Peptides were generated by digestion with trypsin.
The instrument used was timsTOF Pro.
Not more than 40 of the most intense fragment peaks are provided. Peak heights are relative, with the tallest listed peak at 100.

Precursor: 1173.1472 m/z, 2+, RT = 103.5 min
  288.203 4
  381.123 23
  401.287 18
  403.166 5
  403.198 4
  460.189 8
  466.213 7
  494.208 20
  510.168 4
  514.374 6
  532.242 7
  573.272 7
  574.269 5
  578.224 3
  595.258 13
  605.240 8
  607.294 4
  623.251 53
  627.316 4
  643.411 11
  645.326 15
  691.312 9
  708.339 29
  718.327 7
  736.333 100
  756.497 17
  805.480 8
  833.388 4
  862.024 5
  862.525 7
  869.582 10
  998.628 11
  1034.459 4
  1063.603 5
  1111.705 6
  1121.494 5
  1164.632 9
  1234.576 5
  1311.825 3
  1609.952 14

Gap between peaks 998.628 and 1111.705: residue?
Gap of 113.077 observed, consistent with residue mass 113.084 for leucine or isoleucine (L/I).

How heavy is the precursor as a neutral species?
2344.280 Da, where the mass equals 2 times (m/z − 1.00728).

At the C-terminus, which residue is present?
R, arginine.

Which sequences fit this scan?
#1 YGC(+57.02)VELPNTSIIEILEILLR, 0.99

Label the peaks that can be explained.
381.123 -> b3, 401.287 -> y3, 756.497 -> y6, 643.411 -> y5, 998.628 -> y8, 869.582 -> y7, 1164.632 -> prec-NH3(2+), 514.374 -> y4, 1111.705 -> y9, 1121.494 -> b10, 1234.576 -> b11, 1034.459 -> b9, 288.203 -> y2, 1311.825 -> y11

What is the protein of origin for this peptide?
Uncharacterized protein (EDS130_LOCUS34244, A0A815II64, Adineta ricciae), residues 169 to 188.